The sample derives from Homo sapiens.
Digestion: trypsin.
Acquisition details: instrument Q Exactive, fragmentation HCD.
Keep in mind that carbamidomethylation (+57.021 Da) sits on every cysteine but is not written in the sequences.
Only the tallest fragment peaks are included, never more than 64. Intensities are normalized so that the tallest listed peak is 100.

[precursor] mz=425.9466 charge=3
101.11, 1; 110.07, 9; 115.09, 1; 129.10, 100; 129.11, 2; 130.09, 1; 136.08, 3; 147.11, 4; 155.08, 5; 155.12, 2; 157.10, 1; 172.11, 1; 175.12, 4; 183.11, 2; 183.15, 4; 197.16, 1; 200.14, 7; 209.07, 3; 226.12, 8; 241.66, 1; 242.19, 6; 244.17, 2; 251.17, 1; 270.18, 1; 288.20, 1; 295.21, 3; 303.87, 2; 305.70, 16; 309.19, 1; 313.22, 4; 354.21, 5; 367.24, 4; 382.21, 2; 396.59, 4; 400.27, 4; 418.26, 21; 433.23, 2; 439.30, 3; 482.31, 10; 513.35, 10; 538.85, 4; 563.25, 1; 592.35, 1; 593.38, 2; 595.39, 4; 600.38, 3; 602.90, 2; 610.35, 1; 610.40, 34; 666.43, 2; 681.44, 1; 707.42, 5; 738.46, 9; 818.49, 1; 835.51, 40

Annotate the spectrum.
147.11 (y1 +K); 244.17 (y2 +P); 400.27 (y3 +R); 513.35 (y4 +L); 610.40 (y5 +P); 305.70 (y5++); 681.44 (y6 +A); 738.46 (y7 +G); 835.51 (y8 +P); 418.26 (y8++); 482.31 (y9++ +K); 538.85 (y10++ +L); 602.90 (y11++ +K); 200.14 (b2 +AK); 313.22 (b3 +L); 595.39 (b6 +KPG); 666.43 (b7 +A); 129.10 (y1-H2O); 130.09 (y1-NH3); 593.38 (y5-NH3); 818.49 (y8-NH3); 183.11 (b2-NH3); 295.21 (b3-H2O); 155.08 (int PG); 226.12 (int PGA); 242.19 (int KL); 354.21 (int KPGA); 367.24 (int PLR); 592.35 (int PGAPLR); 101.11 (K immonium)

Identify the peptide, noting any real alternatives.
AKLKPGAPLRPK
Confidence: firm, 99%

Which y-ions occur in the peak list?
y1, y2, y3, y4, y5, y6, y7, y8, y9, y10 and y11.

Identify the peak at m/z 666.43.
m/z 666.43 is labelled b7, which refers to the first 7 residues (AKLKPGA), charge 1+.

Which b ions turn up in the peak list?
b2, b3, b6 and b7.